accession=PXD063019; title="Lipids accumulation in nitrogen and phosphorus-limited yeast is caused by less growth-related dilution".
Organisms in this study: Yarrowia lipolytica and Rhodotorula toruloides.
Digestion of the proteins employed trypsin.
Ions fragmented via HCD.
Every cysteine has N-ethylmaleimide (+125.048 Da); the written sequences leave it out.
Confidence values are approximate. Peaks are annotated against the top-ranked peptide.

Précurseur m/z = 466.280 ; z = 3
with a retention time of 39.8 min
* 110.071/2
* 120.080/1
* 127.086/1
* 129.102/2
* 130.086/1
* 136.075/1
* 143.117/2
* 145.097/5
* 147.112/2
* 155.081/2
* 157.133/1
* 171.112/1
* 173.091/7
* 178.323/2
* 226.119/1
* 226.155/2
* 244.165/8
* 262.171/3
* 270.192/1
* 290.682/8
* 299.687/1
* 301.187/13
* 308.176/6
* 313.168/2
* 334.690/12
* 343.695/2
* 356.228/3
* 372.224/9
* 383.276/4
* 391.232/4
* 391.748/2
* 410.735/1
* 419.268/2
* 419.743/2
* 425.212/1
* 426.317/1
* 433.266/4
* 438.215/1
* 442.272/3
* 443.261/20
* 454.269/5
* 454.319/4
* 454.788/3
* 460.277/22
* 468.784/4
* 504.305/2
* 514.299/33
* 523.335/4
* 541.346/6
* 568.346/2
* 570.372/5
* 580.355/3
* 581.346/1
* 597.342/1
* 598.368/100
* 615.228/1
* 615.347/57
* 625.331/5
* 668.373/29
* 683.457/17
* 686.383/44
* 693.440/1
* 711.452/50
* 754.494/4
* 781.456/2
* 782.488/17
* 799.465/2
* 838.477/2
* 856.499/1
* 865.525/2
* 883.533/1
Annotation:
147.112 y1
244.165 y2
301.187 y3
372.224 y4
443.261 y5
514.299 y6
615.347 y7
308.176 y7++
686.383 y8
343.695 y8++
799.465 y9
270.192 b2
383.276 b3
541.346 b5
598.368 b6
299.687 b6++
711.452 b7
356.228 b7++
782.488 b8
391.748 b8++
883.533 b9
442.272 b9++
129.102 y1-H2O
130.086 y1-NH3
226.155 y2-H2O
668.373 y8-H2O
334.690 y8-H2O++
781.456 y9-H2O
391.232 y9-H2O++
838.477 y10-H2O
419.743 y10-H2O++
127.086 b2-NH3++
523.335 b5-H2O
262.171 b5-H2O++
580.355 b6-H2O
581.346 b6-NH3
290.682 b6-H2O++
693.440 b7-H2O
865.525 b9-H2O
433.266 b9-H2O++
468.784 b10-H2O++
504.305 b11-H2O++
570.372 a6
683.457 a7
754.494 a8
460.277 precursor-H2O+++
143.117 internal GL-CO
145.097 internal AT-CO
155.081 internal GP
171.112 internal GL
173.091 internal AT
226.119 internal AGP
What it could be:
1. RIIASGLATAAAGPK 99%
Mods: none; Molecular formula: C61H109N19O18; Intensity explained: 94%; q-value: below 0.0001; Order not shown by the fragments: R1-I2, A4-S5